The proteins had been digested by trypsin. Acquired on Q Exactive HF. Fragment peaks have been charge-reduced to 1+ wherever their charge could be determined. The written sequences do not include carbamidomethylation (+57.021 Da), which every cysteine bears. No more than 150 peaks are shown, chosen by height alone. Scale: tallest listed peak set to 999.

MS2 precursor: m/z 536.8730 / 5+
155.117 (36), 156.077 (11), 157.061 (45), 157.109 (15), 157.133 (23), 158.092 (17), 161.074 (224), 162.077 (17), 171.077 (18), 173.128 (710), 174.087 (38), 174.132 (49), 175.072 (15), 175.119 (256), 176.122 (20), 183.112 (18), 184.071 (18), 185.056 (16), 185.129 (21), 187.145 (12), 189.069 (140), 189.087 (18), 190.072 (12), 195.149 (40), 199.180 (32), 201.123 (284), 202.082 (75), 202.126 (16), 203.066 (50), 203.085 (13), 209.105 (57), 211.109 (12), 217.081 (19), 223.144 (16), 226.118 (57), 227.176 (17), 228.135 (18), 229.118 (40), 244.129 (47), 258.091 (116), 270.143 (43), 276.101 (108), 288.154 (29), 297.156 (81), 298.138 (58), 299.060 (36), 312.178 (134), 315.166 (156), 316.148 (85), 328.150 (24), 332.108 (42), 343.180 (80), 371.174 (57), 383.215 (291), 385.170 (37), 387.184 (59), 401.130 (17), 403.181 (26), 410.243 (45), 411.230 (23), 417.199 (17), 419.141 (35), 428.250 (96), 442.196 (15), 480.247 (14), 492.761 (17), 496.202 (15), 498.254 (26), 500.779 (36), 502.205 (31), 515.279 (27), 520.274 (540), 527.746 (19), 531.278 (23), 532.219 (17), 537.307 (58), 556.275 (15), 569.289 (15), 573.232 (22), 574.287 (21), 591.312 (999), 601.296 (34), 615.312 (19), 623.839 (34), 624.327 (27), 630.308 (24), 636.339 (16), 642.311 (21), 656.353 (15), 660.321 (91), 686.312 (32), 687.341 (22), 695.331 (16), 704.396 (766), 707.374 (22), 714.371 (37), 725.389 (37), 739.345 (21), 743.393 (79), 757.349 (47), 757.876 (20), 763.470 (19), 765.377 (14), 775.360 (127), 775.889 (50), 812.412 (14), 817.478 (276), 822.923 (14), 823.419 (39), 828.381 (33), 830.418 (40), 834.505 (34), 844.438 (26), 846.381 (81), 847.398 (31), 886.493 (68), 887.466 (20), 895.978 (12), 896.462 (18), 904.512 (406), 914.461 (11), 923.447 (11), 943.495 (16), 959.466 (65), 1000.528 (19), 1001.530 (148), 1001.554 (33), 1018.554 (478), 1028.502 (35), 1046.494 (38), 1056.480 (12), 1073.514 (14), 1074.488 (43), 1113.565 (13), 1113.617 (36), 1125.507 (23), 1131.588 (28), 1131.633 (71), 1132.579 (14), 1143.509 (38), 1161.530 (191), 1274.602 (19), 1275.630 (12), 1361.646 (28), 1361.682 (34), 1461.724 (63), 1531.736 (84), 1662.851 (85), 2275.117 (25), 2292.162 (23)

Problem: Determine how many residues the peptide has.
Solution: 25 residues in total.

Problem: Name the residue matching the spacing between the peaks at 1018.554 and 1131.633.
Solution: The match is leucine or isoleucine (L/I): gap 113.079, residue mass 113.084.

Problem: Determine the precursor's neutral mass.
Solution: Neutral mass = 5 × (m/z − 1.00728) = 2679.329 Da.

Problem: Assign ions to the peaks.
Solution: 175.119 y1 +R, 312.178 y2 +H, 383.215 y3 +A, 520.274 y4 +H, 591.312 y5 +A, 704.396 y6 +I, 817.478 y7 +L, 904.512 y8 +S, 1018.554 y9 +N, 1131.633 y10 +L, 623.839 y11(2+) +D, 1361.682 y12 +D, 1662.851 y15 +LST, 895.978 y16(2+) +K, 2292.162 y21, 189.069 b2 +GM, 276.101 b3 +S, 775.360 b8, 660.321 b13(2+), 157.109 y1-H2O, 158.092 y1-NH3, 574.287 y5-NH3, 886.493 y8-H2O, 1001.530 y9-NH3, 500.779 y9-H2O(2+), 1113.617 y10-H2O, 822.923 y15-H2O(2+), 823.419 y15-NH3(2+), 887.466 y16-NH3(2+), 2275.117 y21-NH3, 258.091 b3-H2O, 371.174 b4-H2O, 573.232 b6-H2O, 686.312 b7-H2O, 757.349 b8-H2O, 1113.565 b11-H2O, 601.296 b12-NH3(2+), 161.074 a2, 157.133 int(LA-CO), 171.077 int(ST-H2O), 173.128 int(SI-CO), 174.087 int(NS-CO), 175.072 int(SD-CO), 183.112 int(SI-H2O), 184.071 int(NS-H2O), 185.056 int(SD-H2O), 185.129 int(LA), 189.087 int(ST), 199.180 int(LI-CO), 201.123 int(SI), 202.082 int(NS), 203.066 int(SD), 209.105 int(AH), 217.081 int(TD), 227.176 int(LI), 228.135 int(LN), 229.118 int(DL), 244.129 int(DK), 270.143 int(SIS-H2O), 288.154 int(SIS), 298.138 int(ISD-H2O), 315.166 int(ADK), 316.148 int(ISD), 332.108 int(TDD), 387.184 int(SDLA), 403.181 int(SISD), 417.199 int(LSTD), 419.141 int(STDD), 428.250 int(LADK), 162.077 a2 M+1, 174.132 int(SI-CO) M+1, 176.122 y1 M+1, 190.072 b2 M+1, 202.126 int(SI) M+1, 203.085 int(NS) M+1

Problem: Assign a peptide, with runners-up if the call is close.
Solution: GMSISDLADKLSTDDLNSLIAHAHR
Estimated confidence: 99%

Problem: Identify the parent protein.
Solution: MICOS complex subunit MIC60 (Immt, A0A9J7GG24), residues 381 to 405.

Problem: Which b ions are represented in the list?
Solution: b2, b3, b8 and b13.

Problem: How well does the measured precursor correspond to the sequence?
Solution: Compared with the calculated m/z (536.8730), the error amounts to 0.0 ppm.

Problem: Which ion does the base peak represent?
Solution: The ion y5 gives the peak at m/z 591.312; it corresponds to the last 5 residues (AHAHR), charge 1+.